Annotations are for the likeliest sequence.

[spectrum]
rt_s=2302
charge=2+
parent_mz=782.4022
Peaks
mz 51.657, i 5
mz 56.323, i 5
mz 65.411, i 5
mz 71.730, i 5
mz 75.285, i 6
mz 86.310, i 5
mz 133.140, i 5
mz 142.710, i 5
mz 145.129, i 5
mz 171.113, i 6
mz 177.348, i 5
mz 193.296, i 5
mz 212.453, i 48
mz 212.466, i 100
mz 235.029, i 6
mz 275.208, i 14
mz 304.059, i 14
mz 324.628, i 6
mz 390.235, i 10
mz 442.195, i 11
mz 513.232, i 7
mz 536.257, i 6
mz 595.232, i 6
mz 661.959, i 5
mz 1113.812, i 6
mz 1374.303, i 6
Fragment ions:
m/z 275.208: y2
m/z 390.235: y3
m/z 442.195: b4
m/z 513.232: b5
m/z 171.113: a2
Interpretation: TPNEAINGTYIDKK
Confidence in the match: 90%
Mods: none; Elemental formula: C68H110N18O24; Calculated mass: 1562.7940 Da; Intensity explained: 16%; Bond coverage: 4 of 13; Protein match: Small subunit ribosomal protein S11 (CNAG_00672, J9VHE4); Protein positions: 43-56; Measured neutral mass: 1562.790 Da; Order taken from the database: T1-E4, I6-I11

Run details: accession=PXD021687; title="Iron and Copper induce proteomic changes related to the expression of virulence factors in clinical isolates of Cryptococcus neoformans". The origin of the sample is Cryptococcus neoformans VNI. Experimental condition: strain: clinical isolate 2807 (VNI); material: cytoplasmic protein extract of yeast cells; medium: minimal medium. The protein sample was treated with trypsin for digestion. Analysis was carried out on Q Exactive HF.